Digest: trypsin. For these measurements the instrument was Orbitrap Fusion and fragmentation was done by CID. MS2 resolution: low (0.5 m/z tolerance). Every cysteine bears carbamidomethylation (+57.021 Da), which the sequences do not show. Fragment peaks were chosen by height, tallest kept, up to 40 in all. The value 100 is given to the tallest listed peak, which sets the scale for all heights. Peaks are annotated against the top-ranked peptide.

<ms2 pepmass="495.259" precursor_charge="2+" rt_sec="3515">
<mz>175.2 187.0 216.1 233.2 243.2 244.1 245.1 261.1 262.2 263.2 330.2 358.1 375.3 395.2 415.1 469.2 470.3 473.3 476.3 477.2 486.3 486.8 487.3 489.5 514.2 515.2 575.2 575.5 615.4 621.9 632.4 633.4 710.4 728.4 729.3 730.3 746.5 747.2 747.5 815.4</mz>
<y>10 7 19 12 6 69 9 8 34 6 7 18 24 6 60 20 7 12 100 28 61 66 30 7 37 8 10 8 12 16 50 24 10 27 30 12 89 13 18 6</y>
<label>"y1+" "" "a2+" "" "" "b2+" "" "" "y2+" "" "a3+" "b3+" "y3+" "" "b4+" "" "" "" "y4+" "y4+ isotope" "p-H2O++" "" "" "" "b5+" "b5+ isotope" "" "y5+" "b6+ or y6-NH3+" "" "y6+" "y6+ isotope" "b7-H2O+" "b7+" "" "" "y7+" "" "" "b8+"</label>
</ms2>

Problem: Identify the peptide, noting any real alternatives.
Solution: GWNGVTISR
Posterior probability: 0.99

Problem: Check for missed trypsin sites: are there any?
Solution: Missed sites: 0.

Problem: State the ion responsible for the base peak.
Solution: That's y4+ at m/z 476.3, in other words the last 4 residues (TISR), charge 1+.

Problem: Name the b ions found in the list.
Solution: b2, b3, b4, b5, b7 and b8.